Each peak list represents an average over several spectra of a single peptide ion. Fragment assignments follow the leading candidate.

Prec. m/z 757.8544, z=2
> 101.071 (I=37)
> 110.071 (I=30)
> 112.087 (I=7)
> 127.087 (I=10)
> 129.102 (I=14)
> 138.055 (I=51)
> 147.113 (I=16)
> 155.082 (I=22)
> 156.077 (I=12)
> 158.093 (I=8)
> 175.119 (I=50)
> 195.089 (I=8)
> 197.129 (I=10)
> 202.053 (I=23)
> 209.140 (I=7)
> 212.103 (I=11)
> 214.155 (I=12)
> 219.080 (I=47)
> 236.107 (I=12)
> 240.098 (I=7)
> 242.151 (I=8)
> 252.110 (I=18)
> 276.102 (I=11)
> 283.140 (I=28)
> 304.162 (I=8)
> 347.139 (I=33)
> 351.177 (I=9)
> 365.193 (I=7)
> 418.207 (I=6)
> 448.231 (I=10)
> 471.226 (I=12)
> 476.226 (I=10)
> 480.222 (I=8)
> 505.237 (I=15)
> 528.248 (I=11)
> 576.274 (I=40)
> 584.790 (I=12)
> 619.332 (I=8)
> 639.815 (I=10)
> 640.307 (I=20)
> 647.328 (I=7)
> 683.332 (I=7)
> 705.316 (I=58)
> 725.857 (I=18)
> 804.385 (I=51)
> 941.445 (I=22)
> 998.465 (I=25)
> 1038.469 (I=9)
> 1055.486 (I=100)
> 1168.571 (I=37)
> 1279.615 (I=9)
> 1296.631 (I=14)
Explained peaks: 101.071 immonium Q | 110.071 immonium H | 112.087 immonium R-17 | 155.082 b2-64 | 158.093 y1-17 | 175.119 y1 | 195.089 GH internal | 214.155 QL-28 internal | 219.080 b2 | 242.151 QL internal | 252.110 GGH internal | 276.102 M[Oxidation]Q internal | 283.140 b3-64 | 304.162 y2 | 347.139 b3 | 351.177 GGHV internal | 365.193 LGGH internal | 418.207 y3 | 471.226 y8^2+ | 505.237 y4 | 528.248 y10^2+ | 576.274 y5 | 584.790 y11^2+ | 639.815 y12-18^2+ | 640.307 y12-17^2+ | 647.328 b7-64 | 705.316 y6 | 725.857 precursor-64^2+ | 804.385 y7 | 941.445 y8 | 998.465 y9 | 1038.469 y10-17 | 1055.486 y10 | 1168.571 y11 | 1279.615 y12-17 | 1296.631 y12
Shortlist:
#1 AM[Oxidation]QLGGHVEASNER	99%
PTMs: oxidation on M2; Monoisotopic mass: 1513.6943 Da; Explained intensity: 79%; Bond coverage: 12 of 13

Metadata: Organism: Escherichia coli. Peptide fragmentation: HCD.